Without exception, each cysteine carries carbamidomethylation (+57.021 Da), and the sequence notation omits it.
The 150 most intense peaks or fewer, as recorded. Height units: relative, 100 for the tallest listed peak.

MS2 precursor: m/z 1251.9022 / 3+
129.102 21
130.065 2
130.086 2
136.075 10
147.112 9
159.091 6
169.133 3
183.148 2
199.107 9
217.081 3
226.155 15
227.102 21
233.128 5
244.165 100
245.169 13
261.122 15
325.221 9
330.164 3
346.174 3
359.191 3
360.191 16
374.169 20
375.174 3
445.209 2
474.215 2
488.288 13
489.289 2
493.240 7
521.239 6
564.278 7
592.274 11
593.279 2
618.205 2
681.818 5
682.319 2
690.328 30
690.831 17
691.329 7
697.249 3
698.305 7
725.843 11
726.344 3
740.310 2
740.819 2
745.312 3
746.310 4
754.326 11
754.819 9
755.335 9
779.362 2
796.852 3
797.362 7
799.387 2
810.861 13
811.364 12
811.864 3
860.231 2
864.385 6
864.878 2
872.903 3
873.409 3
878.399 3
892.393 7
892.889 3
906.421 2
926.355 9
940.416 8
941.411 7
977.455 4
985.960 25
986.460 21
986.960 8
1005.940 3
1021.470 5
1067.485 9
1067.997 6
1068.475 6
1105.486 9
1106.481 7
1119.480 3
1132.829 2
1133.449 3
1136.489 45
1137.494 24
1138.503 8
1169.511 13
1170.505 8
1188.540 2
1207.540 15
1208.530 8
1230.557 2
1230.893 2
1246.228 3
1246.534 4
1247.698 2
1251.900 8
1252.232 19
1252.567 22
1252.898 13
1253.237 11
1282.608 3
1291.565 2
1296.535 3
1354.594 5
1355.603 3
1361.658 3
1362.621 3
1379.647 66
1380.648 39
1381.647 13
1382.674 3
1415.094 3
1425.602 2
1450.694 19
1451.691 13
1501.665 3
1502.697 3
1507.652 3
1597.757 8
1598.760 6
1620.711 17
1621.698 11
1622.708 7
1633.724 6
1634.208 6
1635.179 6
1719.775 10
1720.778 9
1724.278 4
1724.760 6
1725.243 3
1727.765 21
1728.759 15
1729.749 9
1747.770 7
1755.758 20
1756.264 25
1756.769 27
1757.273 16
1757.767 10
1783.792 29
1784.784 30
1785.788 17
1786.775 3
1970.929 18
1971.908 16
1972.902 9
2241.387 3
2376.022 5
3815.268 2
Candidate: YPVKPEEM[+15.9949]DWSELYPEFFAPLTQNQSHDDPK [near certain]
Modified residues: oxidation on M8 | Calculated monoisotopic mass: 3752.6981 Da | Explained intensity: 76% | Cleavages seen: 22 of 30 | Protein match: tRNA (guanine-N(7)-)-methyltransferase (METTL1, Q9UBP6) | Protein positions: 37-67 | Precursor neutral mass: 3752.685 Da
Annotation:
129.102 y1-H2O
130.086 y1-NH3
136.075 Y immonium
147.112 y1
159.091 W immonium
199.107 internal PE-CO
217.081 internal SE
226.155 y2-H2O
227.102 internal PE
233.128 a2
244.165 y2
245.169 y2 isotope
261.122 b2
325.221 internal PVK
330.164 internal SEL
359.191 y3
360.191 b3
374.169 internal PEF
375.174 internal PEF isotope
474.215 y4
488.288 b4
489.289 b4 isotope
521.239 internal PEFF
592.274 internal PEFFA
593.279 internal PEFFA isotope
618.205 internal PEEM[+15.9949]D
681.818 y12-NH3 2+
682.319 y12-NH3 2+ isotope
690.328 y12 2+
690.831 y12 2+ isotope
691.329 y12 2+ 2nd isotope
698.305 y6
725.843 y13 2+
726.344 y13 2+ isotope
745.312 b12-H2O 2+
754.326 b12 2+
799.387 y14 2+
810.861 b13 2+
811.364 b13 2+ isotope
811.864 b13 2+ 2nd isotope
864.385 y15-NH3 2+
864.878 y15-NH3 2+ isotope
872.903 y15 2+
873.409 y15 2+ isotope
892.393 b14 2+
892.889 b14 2+ isotope
940.416 y8
941.411 y8 isotope
977.455 y17-NH3 2+
985.960 y17 2+
986.460 y17 2+ isotope
986.960 y17 2+ 2nd isotope
1067.485 y18 2+
1068.475 y9
1105.486 b9
1106.481 b9 isotope
1169.511 y10
1170.505 y10 isotope
1188.540 y20 2+
1246.228 prec-NH3 3+
1251.900 prec 3+
1252.232 prec 3+ isotope
1252.567 prec 3+ 2nd isotope
1252.898 prec 3+ 3rd isotope
1282.608 y11
1291.565 b10
1361.658 y12-H2O
1362.621 y12-NH3
1379.647 y12
1380.648 y12 isotope
1381.647 y12 2nd isotope
1450.694 y13
1451.691 y13 isotope
1507.652 b12
1597.757 y14
1598.760 y14 isotope
1620.711 b13
1633.724 y27 2+
1719.775 b14-CH4SO
1720.778 b14-CH4SO isotope
1727.765 y15-NH3
1728.759 y15-NH3 isotope
1729.749 y15-NH3 2nd isotope
1755.758 b29 2+
1756.264 b29 2+ isotope
1756.769 b29 2+ 2nd isotope
1757.273 b29 2+ 3rd isotope
1783.792 b14
1784.784 b14 isotope
1785.788 b14 2nd isotope
1970.929 y17

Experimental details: Organism: Homo sapiens. Protease: trypsin. Fragmentation used: HCD.